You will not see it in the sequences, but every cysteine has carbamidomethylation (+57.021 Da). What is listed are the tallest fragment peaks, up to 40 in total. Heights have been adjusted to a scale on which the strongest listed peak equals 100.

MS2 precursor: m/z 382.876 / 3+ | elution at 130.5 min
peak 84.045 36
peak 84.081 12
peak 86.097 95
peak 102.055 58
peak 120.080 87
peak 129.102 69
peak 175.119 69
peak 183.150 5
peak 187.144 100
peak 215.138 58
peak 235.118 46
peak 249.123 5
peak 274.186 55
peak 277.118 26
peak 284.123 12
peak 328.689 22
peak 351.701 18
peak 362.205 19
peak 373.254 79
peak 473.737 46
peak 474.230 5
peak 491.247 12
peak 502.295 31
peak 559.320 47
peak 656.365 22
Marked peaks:
175.119,y1 +R
274.186,y2 +V
373.254,y3 +V
502.295,y4 +E
559.320,y5 +G
656.365,y6 +P
328.689,y6^2
215.138,b2 +TL
362.205,b3 +F
491.247,b4 +E
187.144,a2
249.123,internal FE-28
277.118,internal FE
284.123,internal EPG
84.045,Imm-E-18
86.097,Imm-L/I
102.055,Imm-E
120.080,Imm-F
Best candidate: TLFEPGEVVR
P(correct): 0.99
Elemental formula: C52H83N13O16 | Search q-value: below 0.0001 | Protein's organism: Pseudomonas putida | Neutral mass: 1145.606 Da

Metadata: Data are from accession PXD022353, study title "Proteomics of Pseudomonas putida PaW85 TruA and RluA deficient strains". Taxonomy: Pseudomonas putida KT2440. Experimental condition: strain: PaW85 (KT2440 isogenic); material: whole cells; genotype: rluA deletion; medium: M9 glucose + casamino acids; time: mid-log phase. Peptides were produced with trypsin as the protease. Mass spectrometer: LTQ Orbitrap XL.